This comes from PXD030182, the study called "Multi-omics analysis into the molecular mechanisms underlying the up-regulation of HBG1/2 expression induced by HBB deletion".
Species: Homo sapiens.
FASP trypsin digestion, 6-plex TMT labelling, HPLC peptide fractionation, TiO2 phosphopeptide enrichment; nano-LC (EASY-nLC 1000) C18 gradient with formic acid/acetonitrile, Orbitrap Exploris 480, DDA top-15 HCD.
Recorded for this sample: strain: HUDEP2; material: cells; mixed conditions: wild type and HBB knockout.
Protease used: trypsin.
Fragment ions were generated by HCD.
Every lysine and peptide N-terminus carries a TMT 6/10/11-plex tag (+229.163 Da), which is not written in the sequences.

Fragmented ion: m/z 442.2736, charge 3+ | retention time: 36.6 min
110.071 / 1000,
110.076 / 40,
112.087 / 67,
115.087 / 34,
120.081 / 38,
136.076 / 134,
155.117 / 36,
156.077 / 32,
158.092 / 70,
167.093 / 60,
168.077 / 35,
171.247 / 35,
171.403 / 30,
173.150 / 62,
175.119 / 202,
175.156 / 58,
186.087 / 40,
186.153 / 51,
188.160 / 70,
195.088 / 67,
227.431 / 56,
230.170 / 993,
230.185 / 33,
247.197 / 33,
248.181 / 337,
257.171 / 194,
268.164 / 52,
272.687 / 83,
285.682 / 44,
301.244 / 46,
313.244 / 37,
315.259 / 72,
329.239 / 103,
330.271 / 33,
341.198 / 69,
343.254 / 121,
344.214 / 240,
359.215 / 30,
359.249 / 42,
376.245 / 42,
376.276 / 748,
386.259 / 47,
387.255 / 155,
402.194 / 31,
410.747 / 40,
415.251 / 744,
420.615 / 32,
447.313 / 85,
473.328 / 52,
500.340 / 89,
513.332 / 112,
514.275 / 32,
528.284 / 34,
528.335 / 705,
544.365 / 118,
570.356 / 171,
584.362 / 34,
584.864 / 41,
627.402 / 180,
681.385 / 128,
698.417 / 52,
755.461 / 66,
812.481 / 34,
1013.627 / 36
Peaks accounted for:
376.276,y(1) +K
513.332,y(2) +H
257.171,y(2)(2+)
570.356,y(3) +G
285.682,y(3)(2+)
698.417,y(4) +Q
344.214,b(1) +N
415.251,b(2) +A
528.335,b(3) +L
627.402,b(4) +V
755.461,b(5) +Q
812.481,b(6) +G
359.249,y(1)-NH3
681.385,y(4)-NH3
341.198,y(4)-NH3(2+)
387.255,a(2)
500.340,a(3)
158.092,int. QG-CO
167.093,int. GH-CO
186.087,int. QG
195.088,int. GH
110.071,Imm-H
230.170,intact tag
Suggested sequence: NALVQGHK
Match confidence: 0.99
Could also be: none in contention
PTMs: only the fixed ones
Calculated monoisotopic mass: 1323.8029 Da
Error: -2.9 ppm
Intensity explained: 70%
Bond coverage: 7 of 7
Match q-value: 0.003
Source protein: Bifunctional arginine demethylase and lysyl-hydroxylase JMJD6 (JMJD6, Q6NYC1)
Species: Homo sapiens
Cleavage: one end was not made by the enzyme